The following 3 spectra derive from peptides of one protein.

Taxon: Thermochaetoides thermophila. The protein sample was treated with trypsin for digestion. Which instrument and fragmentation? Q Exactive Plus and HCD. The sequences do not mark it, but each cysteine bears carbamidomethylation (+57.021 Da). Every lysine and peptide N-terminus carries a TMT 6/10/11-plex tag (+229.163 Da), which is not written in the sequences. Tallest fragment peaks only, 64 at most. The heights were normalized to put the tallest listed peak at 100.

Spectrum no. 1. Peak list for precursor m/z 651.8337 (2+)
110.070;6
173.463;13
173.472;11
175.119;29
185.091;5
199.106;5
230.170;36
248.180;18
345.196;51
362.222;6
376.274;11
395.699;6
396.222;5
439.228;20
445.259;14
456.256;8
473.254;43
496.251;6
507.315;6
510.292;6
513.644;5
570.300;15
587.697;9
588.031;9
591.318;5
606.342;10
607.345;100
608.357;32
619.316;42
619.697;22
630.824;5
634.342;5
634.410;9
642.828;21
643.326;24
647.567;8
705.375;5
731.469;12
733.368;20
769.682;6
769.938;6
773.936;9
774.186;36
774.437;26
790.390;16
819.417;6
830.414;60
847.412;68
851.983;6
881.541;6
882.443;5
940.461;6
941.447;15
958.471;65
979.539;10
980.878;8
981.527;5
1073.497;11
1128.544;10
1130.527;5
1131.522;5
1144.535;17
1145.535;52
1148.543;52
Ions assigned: 175.119 is y1 +R, 456.256 is y4 +PPS, 830.414 is y8, 958.471 is y9 +Q, 345.196 is b1 +D, 473.254 is b2 +Q, 733.368 is b4 +PY, 790.390 is b5 +G, 847.412 is b6 +G, 1128.544 is b9 +PPS, 439.228 is y4-NH3, 496.251 is y5-NH3, 940.461 is y9-H2O, 941.447 is y9-NH3, 445.259 is a2, 705.375 is a4, 819.417 is a6, 642.828 is precursor-H2O^2, 643.326 is precursor-NH3^2, 185.091 is int. PS, 230.170 is whole tag
Leading candidate: DQPYGGPPSR, firm, 99%

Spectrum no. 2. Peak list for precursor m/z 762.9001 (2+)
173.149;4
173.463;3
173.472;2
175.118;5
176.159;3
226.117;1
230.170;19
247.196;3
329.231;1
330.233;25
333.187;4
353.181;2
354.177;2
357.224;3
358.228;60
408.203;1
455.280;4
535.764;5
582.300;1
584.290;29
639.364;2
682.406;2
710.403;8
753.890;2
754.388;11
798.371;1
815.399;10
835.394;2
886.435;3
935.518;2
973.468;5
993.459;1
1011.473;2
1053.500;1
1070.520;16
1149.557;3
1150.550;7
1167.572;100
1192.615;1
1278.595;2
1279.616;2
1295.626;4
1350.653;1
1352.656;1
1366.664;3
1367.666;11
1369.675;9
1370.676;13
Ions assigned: 175.118 is y1 +R, 333.187 is y3 +SA, 815.399 is y7, 408.203 is y7^2, 886.435 is y8 +A, 973.468 is y9 +S, 1070.520 is y10 +P, 535.764 is y10^2, 1167.572 is y11 +P, 584.290 is y11^2, 358.228 is b1 +Q, 455.280 is b2 +P, 639.364 is b4 +PS, 710.403 is b5 +A, 935.518 is b7 +PQ, 1192.615 is b9 +QE, 798.371 is y7-NH3, 1053.500 is y10-NH3, 1149.557 is y11-H2O, 1150.550 is y11-NH3, 330.233 is a1, 682.406 is a5, 753.890 is precursor-H2O^2, 754.388 is precursor-NH3^2, 226.117 is int. PQ, 353.181 is int. PPSA, 354.177 is int. PQQ, 230.170 is whole tag
Leading candidate: QPPSAPQQESAR, firm, 99%

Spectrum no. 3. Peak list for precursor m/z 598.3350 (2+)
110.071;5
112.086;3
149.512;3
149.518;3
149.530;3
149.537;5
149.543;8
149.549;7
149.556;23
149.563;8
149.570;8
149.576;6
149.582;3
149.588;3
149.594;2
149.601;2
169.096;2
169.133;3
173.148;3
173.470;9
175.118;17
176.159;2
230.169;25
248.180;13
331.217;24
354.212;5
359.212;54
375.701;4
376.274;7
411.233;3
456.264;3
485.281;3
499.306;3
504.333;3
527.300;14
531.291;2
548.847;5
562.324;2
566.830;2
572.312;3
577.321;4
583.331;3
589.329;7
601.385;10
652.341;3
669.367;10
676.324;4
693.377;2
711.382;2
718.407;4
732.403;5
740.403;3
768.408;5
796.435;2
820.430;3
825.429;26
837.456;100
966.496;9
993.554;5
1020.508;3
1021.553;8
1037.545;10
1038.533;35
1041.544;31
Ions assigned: 175.118 is y1 +R, 485.281 is y5, 572.312 is y6 +S, 669.367 is y7 +P, 740.403 is y8 +A, 837.456 is y9 +P, 359.212 is b1 +E, 456.264 is b2 +P, 527.300 is b3 +A, 711.382 is b5 +PS, 768.408 is b6 +G, 825.429 is b7 +G, 1021.553 is b9 +PV, 354.212 is y3-NH3, 411.233 is y4-NH3, 652.341 is y7-NH3, 820.430 is y9-NH3, 693.377 is b5-H2O, 331.217 is a1, 499.306 is a3, 993.554 is a9, 589.329 is precursor-H2O^2, 169.096 is int. PA, 112.086 is immonium R-NH3, 230.169 is whole tag
Leading candidate: EPAPSGGPVR, firm, 99%

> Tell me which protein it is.
THO complex subunit 2 (CTHT_0037990, G0S891, Chaetomium thermophilum).